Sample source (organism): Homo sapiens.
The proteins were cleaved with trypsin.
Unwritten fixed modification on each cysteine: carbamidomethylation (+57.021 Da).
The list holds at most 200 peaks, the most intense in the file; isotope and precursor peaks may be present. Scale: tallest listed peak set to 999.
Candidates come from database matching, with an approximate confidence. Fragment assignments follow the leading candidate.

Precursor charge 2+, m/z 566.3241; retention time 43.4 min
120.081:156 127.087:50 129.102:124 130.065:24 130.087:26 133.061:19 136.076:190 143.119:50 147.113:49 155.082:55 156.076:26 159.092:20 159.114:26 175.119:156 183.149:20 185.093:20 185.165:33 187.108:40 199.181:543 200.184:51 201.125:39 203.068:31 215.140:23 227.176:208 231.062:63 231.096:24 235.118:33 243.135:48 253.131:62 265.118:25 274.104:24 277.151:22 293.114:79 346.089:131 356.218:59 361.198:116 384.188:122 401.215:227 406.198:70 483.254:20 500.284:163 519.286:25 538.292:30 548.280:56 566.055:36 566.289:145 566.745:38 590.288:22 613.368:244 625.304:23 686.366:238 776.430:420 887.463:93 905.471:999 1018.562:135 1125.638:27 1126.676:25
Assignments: y1 at 175.119, y3 at 401.215, y4 at 500.284, y5 at 613.368, y6 at 776.430, y7 at 905.471, y8 at 1018.562, b2 at 227.176, b3 at 356.218, b4 at 519.286, y3-NH3 at 384.188, y4-NH3 at 483.254, y7-H2O at 887.463, a2 at 199.181, int IE-CO at 215.140, int IE at 243.135, int EY-CO at 265.118, int EY at 293.114, int IEY at 406.198, imm(Y) at 136.076, a2 M+1 at 200.184
Proposed sequence: IIEYLVPER
Conf.: 99%
Modified residues: none
Elemental formula: C53H86N12O15
Theoretical neutral mass: 1130.6336 Da
Mass error: +0.1 ppm
Cleavages seen: 7 of 8
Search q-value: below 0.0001
Organism: Homo sapiens
Order taken from the database: P7-E8